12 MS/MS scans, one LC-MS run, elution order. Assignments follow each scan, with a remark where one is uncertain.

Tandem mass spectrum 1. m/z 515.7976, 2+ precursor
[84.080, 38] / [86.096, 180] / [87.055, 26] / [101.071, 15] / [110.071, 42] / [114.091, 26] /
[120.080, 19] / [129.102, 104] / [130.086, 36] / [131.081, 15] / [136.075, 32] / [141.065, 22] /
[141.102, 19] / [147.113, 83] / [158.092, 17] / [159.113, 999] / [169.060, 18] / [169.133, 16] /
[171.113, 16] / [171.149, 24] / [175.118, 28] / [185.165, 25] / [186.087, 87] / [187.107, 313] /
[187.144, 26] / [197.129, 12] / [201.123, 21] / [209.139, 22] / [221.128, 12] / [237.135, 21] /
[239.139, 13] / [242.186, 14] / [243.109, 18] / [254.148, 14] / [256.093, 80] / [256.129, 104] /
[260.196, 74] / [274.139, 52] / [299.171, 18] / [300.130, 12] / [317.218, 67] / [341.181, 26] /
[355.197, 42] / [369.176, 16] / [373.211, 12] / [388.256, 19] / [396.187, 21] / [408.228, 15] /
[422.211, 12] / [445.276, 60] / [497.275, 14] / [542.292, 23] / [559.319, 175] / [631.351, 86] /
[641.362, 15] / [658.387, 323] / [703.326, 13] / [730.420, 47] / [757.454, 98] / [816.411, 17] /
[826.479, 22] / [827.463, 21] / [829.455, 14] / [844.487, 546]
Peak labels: 147.113 (y1); 260.196 (y2); 317.218 (y3); 388.256 (y4); 445.276 (y5); 559.319 (y6); 658.387 (y7); 757.454 (y8); 844.487 (y9); 187.107 (b2); 274.139 (b3); 373.211 (b4); 129.102 (y1-H2O); 130.086 (y1-NH3); 242.186 (y2-H2O); 542.292 (y6-NH3); 641.362 (y7-NH3); 826.479 (y9-H2O); 827.463 (y9-NH3); 256.129 (b3-H2O); 355.197 (b4-H2O); 159.113 (a2); 171.113 (internal GL); 186.087 (internal GAG); 243.109 (internal NGA); 299.171 (internal GAGL); 300.130 (internal NGAG); 84.080 (K-NH3 immonium); 86.096 (L/I immonium); 87.055 (N immonium)
Proposed peptide: SVSVVNGAGLK (99%)
Precursor error: -1.2 ppm

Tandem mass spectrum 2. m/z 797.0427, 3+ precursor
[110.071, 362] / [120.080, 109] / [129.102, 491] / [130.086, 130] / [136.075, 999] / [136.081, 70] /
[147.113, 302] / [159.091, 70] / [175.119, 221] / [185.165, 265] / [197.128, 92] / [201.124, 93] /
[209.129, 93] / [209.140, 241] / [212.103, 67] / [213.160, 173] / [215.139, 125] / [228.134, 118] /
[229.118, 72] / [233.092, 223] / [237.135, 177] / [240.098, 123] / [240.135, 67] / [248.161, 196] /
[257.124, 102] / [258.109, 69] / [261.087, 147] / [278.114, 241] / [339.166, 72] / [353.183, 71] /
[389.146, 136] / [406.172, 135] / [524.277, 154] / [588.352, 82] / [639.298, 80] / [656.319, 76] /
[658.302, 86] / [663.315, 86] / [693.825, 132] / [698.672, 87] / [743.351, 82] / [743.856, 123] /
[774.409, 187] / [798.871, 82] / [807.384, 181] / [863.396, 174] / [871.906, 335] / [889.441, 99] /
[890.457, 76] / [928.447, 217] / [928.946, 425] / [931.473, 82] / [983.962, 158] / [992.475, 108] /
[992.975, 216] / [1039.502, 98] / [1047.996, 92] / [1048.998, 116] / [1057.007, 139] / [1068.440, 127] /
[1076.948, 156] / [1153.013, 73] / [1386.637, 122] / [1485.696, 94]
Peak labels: 147.113 (y1); 248.161 (y2); 524.277 (y4); 639.298 (y5); 658.302 (y10^2+); 1386.637 (y11); 693.825 (y11^2+); 1485.696 (y12); 743.351 (y12^2+); 807.384 (y13^2+); 871.906 (y14^2+); 928.447 (y15^2+); 992.475 (y16^2+); 278.114 (b2); 406.172 (b3); 129.102 (y1-H2O); 130.086 (y1-NH3); 798.871 (y13-NH3^2+); 863.396 (y14-NH3^2+); 983.962 (y16-NH3^2+); 1047.996 (y17-NH3^2+); 261.087 (b2-NH3); 389.146 (b3-NH3); 197.128 (internal LT-H2O); 215.139 (internal LT); 228.134 (internal QV); 240.098 (internal EQ-H2O); 257.124 (internal QQ); 258.109 (internal EQ); 136.075 (Y immonium); 743.856 (y12^2+ isotope); 928.946 (y15^2+ isotope); 992.975 (y16^2+ isotope)
Proposed peptide: YNQQLEQVANNREYDM[Dioxidation]LTK (85%)
Precursor error: +2.0 ppm

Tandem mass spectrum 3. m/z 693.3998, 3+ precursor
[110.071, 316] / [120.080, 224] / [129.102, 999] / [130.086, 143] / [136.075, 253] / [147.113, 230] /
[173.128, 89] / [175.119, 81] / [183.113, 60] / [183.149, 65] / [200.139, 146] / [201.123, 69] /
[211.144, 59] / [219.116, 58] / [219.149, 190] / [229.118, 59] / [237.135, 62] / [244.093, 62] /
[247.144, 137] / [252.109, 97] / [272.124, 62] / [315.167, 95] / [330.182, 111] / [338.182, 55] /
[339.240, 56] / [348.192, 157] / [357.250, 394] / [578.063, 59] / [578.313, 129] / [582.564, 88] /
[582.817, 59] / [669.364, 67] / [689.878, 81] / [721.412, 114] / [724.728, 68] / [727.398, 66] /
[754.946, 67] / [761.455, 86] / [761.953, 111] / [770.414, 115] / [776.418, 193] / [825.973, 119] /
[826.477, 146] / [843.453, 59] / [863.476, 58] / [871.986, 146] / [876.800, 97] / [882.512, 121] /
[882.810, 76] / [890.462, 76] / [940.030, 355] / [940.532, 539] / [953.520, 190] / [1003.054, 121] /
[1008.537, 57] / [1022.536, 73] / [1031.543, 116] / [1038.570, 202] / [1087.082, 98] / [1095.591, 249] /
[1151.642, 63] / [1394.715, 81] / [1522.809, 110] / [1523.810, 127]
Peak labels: 147.113 (y1); 357.250 (y3); 761.455 (y13^2+); 825.973 (y14^2+); 882.512 (y15^2+); 940.030 (y16^2+); 200.139 (b2); 315.167 (b3); 129.102 (y1-H2O); 130.086 (y1-NH3); 339.240 (y3-H2O); 183.113 (b2-NH3); 761.953 (y13^2+ isotope); 826.477 (y14^2+ isotope); 940.532 (y16^2+ isotope)
Proposed peptide: AKDIEPVRDELE[Methyl]AIKPLK (15%); or AKDIEPVRDE[Methyl]LEAIKPLK (15%); or AKDIEPVRD[Methyl]ELEAIKPLK (5%)
The site of the modification is ambiguous.

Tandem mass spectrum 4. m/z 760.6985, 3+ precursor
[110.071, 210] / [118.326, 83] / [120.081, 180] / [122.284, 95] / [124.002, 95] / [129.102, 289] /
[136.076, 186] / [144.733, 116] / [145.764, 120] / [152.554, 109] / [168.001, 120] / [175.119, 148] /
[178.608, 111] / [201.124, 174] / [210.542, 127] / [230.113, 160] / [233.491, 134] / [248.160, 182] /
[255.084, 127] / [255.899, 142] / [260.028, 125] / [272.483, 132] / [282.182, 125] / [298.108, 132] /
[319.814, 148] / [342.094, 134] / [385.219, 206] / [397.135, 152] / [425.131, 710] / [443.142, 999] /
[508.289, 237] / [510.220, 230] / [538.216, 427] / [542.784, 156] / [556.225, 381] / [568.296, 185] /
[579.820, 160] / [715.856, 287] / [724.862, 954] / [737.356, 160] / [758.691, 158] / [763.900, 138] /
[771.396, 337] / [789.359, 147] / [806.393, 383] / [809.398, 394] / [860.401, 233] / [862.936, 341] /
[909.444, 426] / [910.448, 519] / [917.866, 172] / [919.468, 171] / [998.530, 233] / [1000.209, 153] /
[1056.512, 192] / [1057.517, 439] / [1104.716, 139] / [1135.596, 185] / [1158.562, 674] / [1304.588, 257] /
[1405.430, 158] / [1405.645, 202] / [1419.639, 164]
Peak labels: 248.160 (y2); 385.219 (y3); 771.396 (y7); 998.530 (y9); 1135.596 (y10); 568.296 (y10^2+); 724.862 (y13^2+); 806.393 (y14^2+); 862.936 (y15^2+); 919.468 (y16^2+); 342.094 (b3); 443.142 (b4); 556.225 (b5); 129.102 (y1-H2O); 715.856 (y13-H2O^2+); 425.131 (b4-H2O); 538.216 (b5-H2O); 201.124 (internal VT); 110.071 (H immonium); 136.076 (Y immonium)
Proposed peptide: [Glu->pyro-Glu]-EDDTIIYPSEHNIGEVTHTK (70%)

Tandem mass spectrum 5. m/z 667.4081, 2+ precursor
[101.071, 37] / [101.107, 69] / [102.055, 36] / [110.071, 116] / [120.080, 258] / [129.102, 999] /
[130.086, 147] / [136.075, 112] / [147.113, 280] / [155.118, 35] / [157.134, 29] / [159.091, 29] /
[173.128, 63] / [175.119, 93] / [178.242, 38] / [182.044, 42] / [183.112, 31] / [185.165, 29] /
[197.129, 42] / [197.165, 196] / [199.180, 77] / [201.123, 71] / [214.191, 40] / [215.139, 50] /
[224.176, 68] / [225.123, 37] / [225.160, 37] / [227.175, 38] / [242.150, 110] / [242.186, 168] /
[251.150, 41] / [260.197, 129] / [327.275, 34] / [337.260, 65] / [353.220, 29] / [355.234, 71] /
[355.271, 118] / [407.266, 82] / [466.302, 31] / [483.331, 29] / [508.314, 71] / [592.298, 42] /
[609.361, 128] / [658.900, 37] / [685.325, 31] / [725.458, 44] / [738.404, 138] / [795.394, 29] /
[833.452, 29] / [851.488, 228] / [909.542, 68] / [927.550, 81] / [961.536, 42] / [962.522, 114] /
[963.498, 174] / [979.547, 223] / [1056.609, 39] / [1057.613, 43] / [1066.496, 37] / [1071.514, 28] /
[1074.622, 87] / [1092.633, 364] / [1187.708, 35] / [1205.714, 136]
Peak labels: 147.113 (y1); 260.197 (y2); 979.547 (y8); 1092.633 (y9); 1205.714 (y10); 242.186 (b2); 355.271 (b3); 1074.622 (b9); 1187.708 (b10); 129.102 (y1-H2O); 130.086 (y1-NH3); 961.536 (y8-H2O); 962.522 (y8-NH3); 224.176 (b2-H2O); 225.160 (b2-NH3); 337.260 (b3-H2O); 1056.609 (b9-H2O); 101.107 (a1); 214.191 (a2); 327.275 (a3); 658.900 (precursor-NH3^2+); 136.075 (Y immonium); 1057.613 (b9-H2O isotope)
Proposed peptide: KLLLP[Oxidation]YKDSLK (65%)

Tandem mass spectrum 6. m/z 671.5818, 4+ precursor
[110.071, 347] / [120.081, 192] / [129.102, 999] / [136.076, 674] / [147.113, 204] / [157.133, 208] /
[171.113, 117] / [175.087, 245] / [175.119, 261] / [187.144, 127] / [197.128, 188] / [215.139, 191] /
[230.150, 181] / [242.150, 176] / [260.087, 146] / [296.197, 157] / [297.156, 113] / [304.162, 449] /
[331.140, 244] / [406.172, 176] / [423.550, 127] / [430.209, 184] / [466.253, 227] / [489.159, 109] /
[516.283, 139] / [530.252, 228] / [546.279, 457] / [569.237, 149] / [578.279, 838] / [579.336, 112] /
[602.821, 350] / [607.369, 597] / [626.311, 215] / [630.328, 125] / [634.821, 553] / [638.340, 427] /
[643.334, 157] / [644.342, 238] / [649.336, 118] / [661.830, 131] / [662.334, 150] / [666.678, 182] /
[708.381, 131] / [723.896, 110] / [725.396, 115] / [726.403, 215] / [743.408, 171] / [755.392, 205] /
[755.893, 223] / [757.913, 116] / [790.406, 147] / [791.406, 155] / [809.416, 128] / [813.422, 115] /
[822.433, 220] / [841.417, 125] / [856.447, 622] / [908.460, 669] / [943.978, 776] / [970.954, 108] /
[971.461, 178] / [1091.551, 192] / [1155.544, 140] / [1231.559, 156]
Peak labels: 175.119 (y1); 530.252 (y4); 643.334 (y5); 790.406 (y6); 1155.544 (y10); 578.279 (y10^2+); 634.821 (y11^2+); 423.550 (y11^3+); 755.392 (y14^2+); 841.417 (y16^2+); 970.954 (y19^2+); 215.139 (b2); 516.283 (b4); 644.342 (b5); 743.408 (b6); 1231.559 (b12); 466.253 (y4-CH4SO); 579.336 (y5-CH4SO); 626.311 (y5-NH3); 726.403 (y6-CH4SO); 1091.551 (y10-CH4SO); 546.279 (y10-CH4SO^2+); 602.821 (y11-CH4SO^2+); 661.830 (y12-NH3^2+); 809.416 (y16-CH4SO^2+); 197.128 (b2-H2O); 296.197 (b3-H2O); 725.396 (b6-H2O); 813.422 (b7-NH3); 187.144 (a2); 242.150 (internal GLA); 260.087 (internal SGD); 430.209 (internal VW[Oxidation]Q); 110.071 (H immonium); 120.081 (F immonium); 662.334 (y12-NH3^2+ isotope); 755.893 (y14^2+ isotope); 971.461 (y19^2+ isotope)
Proposed peptide: LTVW[Oxidation]QVSGDGDGLAIGGNHFIHAM[Oxidation]R (70%)

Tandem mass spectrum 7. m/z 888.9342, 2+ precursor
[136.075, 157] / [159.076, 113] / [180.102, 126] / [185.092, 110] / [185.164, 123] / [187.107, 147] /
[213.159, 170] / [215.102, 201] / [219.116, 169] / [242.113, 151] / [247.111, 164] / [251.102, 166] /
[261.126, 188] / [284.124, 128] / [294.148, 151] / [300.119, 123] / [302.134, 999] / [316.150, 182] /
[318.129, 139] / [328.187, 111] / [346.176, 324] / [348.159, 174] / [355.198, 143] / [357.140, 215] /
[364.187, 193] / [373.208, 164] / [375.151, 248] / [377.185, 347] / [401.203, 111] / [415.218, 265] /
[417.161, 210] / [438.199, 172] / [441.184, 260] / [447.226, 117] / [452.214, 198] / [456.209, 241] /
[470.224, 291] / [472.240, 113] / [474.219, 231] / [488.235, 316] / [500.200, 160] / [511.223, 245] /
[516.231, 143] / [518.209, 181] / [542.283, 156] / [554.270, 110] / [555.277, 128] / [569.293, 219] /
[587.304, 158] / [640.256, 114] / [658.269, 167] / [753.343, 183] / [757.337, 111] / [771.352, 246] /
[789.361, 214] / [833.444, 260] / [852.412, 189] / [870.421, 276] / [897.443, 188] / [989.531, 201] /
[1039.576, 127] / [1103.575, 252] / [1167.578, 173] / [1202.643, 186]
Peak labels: 441.184 (y3); 554.270 (y4); 897.443 (y7); 1167.578 (y10); 251.102 (b2); 364.187 (b3); 511.223 (b4); 346.176 (b3-H2O); 447.226 (b4-CH4SO); 136.075 (Y immonium)
Proposed peptide: YSIM[Oxidation]VNGVTELIMM[Dioxidation]K (50%); or YSIM[Oxidation]VNGVTELIM[Dioxidation]MK (40%)
The site of the modification is ambiguous.

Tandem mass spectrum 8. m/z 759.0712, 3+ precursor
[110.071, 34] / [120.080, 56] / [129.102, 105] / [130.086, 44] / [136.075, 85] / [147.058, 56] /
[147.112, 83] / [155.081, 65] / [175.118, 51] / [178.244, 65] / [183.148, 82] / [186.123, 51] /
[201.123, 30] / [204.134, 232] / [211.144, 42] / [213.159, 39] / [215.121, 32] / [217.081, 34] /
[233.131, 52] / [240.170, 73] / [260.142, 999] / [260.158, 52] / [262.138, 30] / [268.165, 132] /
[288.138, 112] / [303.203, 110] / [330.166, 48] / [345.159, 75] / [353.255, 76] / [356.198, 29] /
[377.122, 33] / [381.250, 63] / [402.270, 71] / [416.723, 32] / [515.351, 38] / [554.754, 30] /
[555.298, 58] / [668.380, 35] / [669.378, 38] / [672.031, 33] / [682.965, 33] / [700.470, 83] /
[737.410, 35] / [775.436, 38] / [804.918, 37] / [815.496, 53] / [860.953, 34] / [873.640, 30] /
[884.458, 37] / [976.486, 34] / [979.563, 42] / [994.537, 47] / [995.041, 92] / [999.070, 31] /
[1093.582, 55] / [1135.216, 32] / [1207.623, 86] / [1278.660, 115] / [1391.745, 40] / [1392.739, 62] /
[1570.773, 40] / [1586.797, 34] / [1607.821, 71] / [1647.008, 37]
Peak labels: 147.112 (y1); 204.134 (y2); 303.203 (y3); 402.270 (y4); 515.351 (y5); 700.470 (y7); 815.496 (y8); 1093.582 (y10); 1207.623 (y11); 1278.660 (y12); 1391.745 (y13); 1607.821 (y15); 860.953 (y16^2+); 994.537 (y19^2+); 288.138 (b2); 345.159 (b3); 555.298 (b5); 668.380 (b6); 884.458 (b8); 129.102 (y1-H2O); 130.086 (y1-NH3); 186.123 (y2-H2O); 737.410 (b7-H2O); 147.058 (a1); 260.142 (a2); 155.081 (internal GP); 183.148 (internal PI-CO); 201.123 (internal IS); 211.144 (internal PI); 213.159 (internal IV); 217.081 (internal SE); 268.165 (internal IGP); 330.166 (internal ISE); 381.250 (internal IGPI); 136.075 (Y immonium); 995.041 (y19^2+ isotope); 1392.739 (y13 isotope)
Proposed peptide: [Carbamyl]-MIGPIISELANDYDGKIVVGK (85%)
Precursor error: -0.5 ppm

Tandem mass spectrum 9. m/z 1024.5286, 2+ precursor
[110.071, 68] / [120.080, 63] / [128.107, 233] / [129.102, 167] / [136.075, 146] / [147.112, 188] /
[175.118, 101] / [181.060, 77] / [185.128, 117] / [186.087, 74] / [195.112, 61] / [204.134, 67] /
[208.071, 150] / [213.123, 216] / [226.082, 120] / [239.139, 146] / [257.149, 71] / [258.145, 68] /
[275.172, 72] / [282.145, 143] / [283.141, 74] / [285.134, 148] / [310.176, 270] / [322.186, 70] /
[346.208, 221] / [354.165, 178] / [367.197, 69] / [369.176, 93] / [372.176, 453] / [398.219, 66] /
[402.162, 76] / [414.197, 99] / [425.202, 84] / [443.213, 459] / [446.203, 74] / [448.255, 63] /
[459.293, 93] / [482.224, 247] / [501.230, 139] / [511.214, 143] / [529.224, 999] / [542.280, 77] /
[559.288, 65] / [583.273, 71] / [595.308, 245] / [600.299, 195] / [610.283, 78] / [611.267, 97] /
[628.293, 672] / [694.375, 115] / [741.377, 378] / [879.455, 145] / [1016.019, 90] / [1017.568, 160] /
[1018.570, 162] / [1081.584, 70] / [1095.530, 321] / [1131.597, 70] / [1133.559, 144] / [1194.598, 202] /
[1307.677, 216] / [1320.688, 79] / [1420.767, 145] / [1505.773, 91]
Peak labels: 147.112 (y1); 310.176 (y2); 425.202 (y3); 482.224 (y4); 595.308 (y5); 694.375 (y6); 879.455 (y8); 1095.530 (y10); 1194.598 (y11); 1307.677 (y12); 1420.767 (y13); 213.123 (b2); 414.197 (b4); 529.224 (b5); 628.293 (b6); 741.377 (b7); 129.102 (y1-H2O); 195.112 (b2-H2O); 282.145 (b3-H2O); 511.214 (b5-H2O); 610.283 (b6-H2O); 611.267 (b6-NH3); 185.128 (a2); 501.230 (a5); 600.299 (a6); 1016.019 (precursor-NH3^2+); 186.087 (internal GQ); 402.162 (internal SEGQ); 136.075 (Y immonium)
Proposed peptide: [Delta:H(2)C(2)]-VSSNDVLIVSEGQVIGDYK (85%)
Precursor error: -2.3 ppm

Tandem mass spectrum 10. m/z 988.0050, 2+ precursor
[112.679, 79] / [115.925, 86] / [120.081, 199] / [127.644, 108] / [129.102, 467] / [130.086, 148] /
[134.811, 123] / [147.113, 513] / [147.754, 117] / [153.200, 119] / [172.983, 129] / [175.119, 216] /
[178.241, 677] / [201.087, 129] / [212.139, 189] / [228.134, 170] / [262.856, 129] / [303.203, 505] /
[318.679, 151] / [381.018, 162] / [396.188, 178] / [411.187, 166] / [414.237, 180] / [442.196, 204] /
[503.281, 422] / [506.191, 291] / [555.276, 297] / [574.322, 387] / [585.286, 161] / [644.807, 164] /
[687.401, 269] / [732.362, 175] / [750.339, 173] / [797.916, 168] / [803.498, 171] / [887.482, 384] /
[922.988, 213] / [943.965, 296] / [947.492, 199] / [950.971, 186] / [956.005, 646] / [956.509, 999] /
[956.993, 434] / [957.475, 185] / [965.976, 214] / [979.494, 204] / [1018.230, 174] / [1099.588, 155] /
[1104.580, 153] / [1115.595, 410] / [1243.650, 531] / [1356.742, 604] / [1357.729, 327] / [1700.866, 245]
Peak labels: nothing assigned
Proposed peptide: unknown

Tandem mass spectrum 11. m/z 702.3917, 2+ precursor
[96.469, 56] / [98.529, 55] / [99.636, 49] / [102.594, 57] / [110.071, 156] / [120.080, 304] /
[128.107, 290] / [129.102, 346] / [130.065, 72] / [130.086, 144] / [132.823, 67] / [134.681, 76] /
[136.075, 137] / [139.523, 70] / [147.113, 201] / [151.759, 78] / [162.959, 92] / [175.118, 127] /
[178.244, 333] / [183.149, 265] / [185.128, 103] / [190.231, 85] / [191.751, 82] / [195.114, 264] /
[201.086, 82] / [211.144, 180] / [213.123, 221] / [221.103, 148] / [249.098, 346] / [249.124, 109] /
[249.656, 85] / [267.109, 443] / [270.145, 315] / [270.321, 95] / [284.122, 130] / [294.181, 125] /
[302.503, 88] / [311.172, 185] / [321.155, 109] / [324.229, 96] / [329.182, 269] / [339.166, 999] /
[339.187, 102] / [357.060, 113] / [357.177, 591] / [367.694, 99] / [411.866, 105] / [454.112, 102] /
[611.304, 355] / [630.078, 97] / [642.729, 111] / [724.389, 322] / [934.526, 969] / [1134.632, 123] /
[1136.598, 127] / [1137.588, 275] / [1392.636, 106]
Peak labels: 147.113 (y1); 611.304 (y5); 724.389 (y6); 934.526 (y8); 1134.632 (y10); 213.123 (b2); 270.145 (b3); 357.177 (b4); 129.102 (y1-H2O); 130.086 (y1-NH3); 195.114 (b2-H2O); 339.166 (b4-H2O); 128.107 (a1); 185.128 (a2); 329.182 (a4); 183.149 (internal IP-CO); 211.144 (internal IP); 249.124 (internal TF); 324.229 (internal IPI); 120.080 (F immonium)
Proposed peptide: [Acetyl]-IGGSIPIISTFEK (90%)
Precursor error: -1.4 ppm

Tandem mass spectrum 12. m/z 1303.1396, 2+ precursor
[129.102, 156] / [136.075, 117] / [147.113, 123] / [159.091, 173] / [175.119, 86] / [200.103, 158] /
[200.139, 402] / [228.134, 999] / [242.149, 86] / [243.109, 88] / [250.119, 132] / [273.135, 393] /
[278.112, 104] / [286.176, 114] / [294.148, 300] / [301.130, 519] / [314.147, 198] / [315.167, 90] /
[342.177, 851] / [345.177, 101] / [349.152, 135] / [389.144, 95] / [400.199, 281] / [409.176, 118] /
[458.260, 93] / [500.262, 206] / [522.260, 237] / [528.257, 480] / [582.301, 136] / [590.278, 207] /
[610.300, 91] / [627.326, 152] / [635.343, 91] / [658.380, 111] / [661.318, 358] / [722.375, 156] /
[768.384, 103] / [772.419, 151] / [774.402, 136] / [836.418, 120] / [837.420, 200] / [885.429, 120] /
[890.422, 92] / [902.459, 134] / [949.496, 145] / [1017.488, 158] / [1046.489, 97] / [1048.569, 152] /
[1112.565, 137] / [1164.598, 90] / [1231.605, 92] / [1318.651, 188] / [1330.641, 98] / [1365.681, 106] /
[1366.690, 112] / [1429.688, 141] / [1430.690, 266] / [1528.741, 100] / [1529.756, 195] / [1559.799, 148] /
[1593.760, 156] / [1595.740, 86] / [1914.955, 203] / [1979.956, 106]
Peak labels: nothing assigned
Proposed peptide: no reliable match

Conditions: The sample under study is from Prevotella intermedia ATCC 25611 = DSM 20706. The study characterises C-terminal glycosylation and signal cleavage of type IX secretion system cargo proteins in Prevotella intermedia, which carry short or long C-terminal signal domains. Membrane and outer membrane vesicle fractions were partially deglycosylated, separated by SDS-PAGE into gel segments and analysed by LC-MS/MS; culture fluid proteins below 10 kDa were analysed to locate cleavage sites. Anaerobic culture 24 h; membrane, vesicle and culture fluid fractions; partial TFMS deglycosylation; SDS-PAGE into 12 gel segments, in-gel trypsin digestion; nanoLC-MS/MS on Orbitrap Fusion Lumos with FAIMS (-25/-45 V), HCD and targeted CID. Experimental condition: strain: ATCC 25611; medium: brain-heart infusion and tryptic soy broth with hemin, vitamin K and cysteine; time: 24 h growth. Protease: trypsin. Run on Orbitrap Fusion Lumos.